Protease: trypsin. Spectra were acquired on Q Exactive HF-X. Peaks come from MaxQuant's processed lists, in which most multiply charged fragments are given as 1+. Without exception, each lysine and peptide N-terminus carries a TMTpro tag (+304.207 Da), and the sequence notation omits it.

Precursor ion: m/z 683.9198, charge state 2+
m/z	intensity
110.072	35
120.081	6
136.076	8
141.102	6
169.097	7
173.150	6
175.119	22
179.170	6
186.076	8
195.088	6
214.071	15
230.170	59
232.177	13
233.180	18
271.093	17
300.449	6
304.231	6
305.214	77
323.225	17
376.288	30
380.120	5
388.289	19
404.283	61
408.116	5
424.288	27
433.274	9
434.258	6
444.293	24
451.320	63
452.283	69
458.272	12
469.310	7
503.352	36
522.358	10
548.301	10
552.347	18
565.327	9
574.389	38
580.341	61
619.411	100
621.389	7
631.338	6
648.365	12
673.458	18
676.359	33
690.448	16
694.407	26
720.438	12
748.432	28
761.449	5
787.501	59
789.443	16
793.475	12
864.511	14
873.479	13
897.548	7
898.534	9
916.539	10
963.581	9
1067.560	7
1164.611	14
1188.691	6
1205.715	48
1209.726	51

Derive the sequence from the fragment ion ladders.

Charge 2+ and m/z 683.9198 put the neutral mass of the precursor at 1365.825 Da.

y-ion ladder, read starting at the C-terminus, from H2O plus a proton (19.018):
y1 451.320: +432.302 = K(+304.21)
y2 522.358: +71.038 = A
y3 619.411: +97.053 = P
y4 690.448: +71.037 = A
y5 787.501: +97.053 = P
From the end of the y ladder to the whole peptide (MH+): 579.33 = maybe F + Q, after taking off the terminal +304.21; order not shown

Series: b; read from: N-terminus; start: a proton (1.007):
b1 452.283: +451.276 = F with the terminal +304.21
b2 580.341: +128.058 = Q
b4 748.432: +168.091 = maybe A + P; order not shown
From the last b ion to the whole peptide (MH+ - H2O): 600.39 = a gap, not read here

For the matched peptide, FQPAPAK, the calculated mass is 1365.827 Da.

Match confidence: 99%
Fragment annotation: y_3 619.411, whole tag 305.214, b_1 452.283, y_1 451.320, b_2 580.341, y_5 787.501, b_4 748.432, a_1 424.288, a_2 552.347, y_4 690.448, a_4 720.438, y_2 522.358, y_6-NH3 898.534, imm. F 120.081